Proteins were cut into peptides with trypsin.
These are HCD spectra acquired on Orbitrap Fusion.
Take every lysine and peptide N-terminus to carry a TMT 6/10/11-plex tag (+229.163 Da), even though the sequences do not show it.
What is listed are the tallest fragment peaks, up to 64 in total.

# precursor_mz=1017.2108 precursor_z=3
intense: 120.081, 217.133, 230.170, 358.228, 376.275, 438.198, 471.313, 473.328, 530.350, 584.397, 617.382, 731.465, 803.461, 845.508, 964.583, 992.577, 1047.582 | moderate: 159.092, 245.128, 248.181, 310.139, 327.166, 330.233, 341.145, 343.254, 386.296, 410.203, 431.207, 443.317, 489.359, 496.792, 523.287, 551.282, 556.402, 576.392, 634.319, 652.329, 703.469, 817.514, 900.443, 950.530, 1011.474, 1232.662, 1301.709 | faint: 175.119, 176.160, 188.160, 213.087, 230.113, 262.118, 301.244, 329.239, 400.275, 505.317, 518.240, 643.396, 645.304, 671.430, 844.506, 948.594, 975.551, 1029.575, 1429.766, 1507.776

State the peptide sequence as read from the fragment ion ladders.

The precursor has m/z 1017.2108 and charge 3+, which gives a neutral mass of 3048.611 Da.

From the C-terminus, the y series, with water plus one proton (19.018) as its origin:
y1 376.275: +357.257 = K(+229.16)
y2 473.328: +97.053 = P
y3 530.350: +57.022 = G
y4 617.382: +87.032 = S
y5 803.461: +186.079 = W
y6 950.530: +147.069 = F
y7 1047.582: +97.052 = P
y9 1232.662: +185.080 = tentatively A + N, or G + Q, order unknown
y? 1507.776: +275.114 = tentatively F + Q, order unknown
Delta (MH+ - last y): 1541.84 = a stretch of undetermined residues

Take a proton (1.007) as the start and read the b series from the N-terminus:
b1 358.228: +357.221 = Q with the terminal +229.16
b2 471.313: +113.085 = L/I
b3 584.397: +113.084 = L/I
b4 731.465: +147.068 = F
b5 845.508: +114.043 = N
b6 992.577: +147.069 = F
b? 1301.709: +309.132 = a stretch of undetermined residues
b? 1429.766: +128.057 = Q

From b 1429.766, y 1507.776 and the neutral mass: 113.08 = L/I

That gives QLLFNF<gap 309.132>QL<gap 275.114><gap 185.080>PFWSGPK; these steps do not settle the rest. L = Leu or Ile.

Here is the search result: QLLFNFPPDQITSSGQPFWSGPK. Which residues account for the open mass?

PPD weighs 309.132, for the gap of 309.132.
TSS weighs 275.112, for the gap of 275.114.
GQ weighs 185.080, for the gap of 185.080.
The peptide's calculated mass is 3048.611 Da.

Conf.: 99%
Annotation: Imm-F at 120.081; Imm-W at 159.092; internal PD at 213.087; internal FP-CO at 217.133; tag ion at 230.170; internal FP at 245.128; internal FN at 262.118; internal PPD at 310.139; a1 at 330.233; internal PDQ at 341.145; b1 at 358.228; y1 at 376.275; internal PFW at 431.207; internal PPDQ at 438.198; a2 at 443.317; b2 at 471.313; y2 at 473.328; internal PFWS at 518.240; y3 at 530.350; internal PPDQI at 551.282; a3 at 556.402; b3 at 584.397; y4 at 617.382; internal PPDQIT at 652.329; a4 at 703.469; b4 at 731.465; y5 at 803.461; a5 at 817.514; b5 at 845.508; y6 at 950.530; a6 at 964.583; b6-NH3 at 975.551; b6 at 992.577; y7-H2O at 1029.575; y7 at 1047.582; y9 at 1232.662; b9 at 1301.709; b10 at 1429.766; y12 at 1507.776